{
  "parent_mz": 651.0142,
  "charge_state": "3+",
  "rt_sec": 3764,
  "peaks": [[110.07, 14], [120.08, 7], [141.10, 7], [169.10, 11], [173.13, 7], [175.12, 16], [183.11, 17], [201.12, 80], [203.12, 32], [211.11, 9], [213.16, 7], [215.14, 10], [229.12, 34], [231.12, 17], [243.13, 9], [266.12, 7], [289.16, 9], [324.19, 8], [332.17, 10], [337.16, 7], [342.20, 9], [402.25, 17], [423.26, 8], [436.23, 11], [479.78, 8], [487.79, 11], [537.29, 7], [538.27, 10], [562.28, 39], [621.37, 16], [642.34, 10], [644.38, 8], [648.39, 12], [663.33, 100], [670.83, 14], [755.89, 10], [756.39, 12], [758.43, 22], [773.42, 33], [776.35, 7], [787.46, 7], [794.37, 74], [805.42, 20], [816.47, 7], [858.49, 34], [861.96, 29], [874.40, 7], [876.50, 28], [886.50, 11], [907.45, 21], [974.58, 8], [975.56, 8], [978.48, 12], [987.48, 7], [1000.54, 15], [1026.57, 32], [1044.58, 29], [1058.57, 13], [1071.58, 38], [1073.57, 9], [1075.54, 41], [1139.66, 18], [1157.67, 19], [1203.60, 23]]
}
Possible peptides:
#1 EVLVVAHGAPALMTC[Carbamidomethyl]INR, 99%
Modified residues: carbamidomethylation on C15; Formula: C84H143N25O24S2; Precursor mass error: +1.5 ppm; Cleavages seen: 14 of 17; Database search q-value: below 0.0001; Precursor neutral mass: 1950.021 Da
Assignments:
Imm-H: 110.07
internal AP-CO: 141.10
internal AP: 169.10
y1: 175.12
a2: 201.12
b2-H2O: 211.11
internal VL: 213.16
b2: 229.12
internal AHG: 266.12
y2: 289.16
b3-H2O: 324.19
y5 2+: 332.17
internal AHGA: 337.16
b3: 342.20
y3: 402.25
b4-H2O: 423.26
y4: 562.28
y5: 663.33
y12 2+: 670.83
y14 2+: 755.89
y14 2+ M+1: 756.39
y6-H2O: 776.35
y6: 794.37
y15 2+: 805.42
b9-H2O: 858.49
y16 2+: 861.96
b9: 876.50
y7: 907.45
y8: 978.48
b11-H2O: 1026.57
b11: 1044.58
y9: 1075.54
b12-H2O: 1139.66
b12: 1157.67
y11: 1203.60

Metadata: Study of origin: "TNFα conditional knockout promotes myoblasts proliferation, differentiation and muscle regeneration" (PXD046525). The analysed material came from Mus musculus. Conditions of this sample: material: primary myoblasts; genotype: floxed control (Tnf flox); time: 2 days differentiation; extract: cytoplasmic protein fraction. Digestion enzyme: trypsin. MS/MS on Orbitrap Exploris 480, fragmentation by HCD.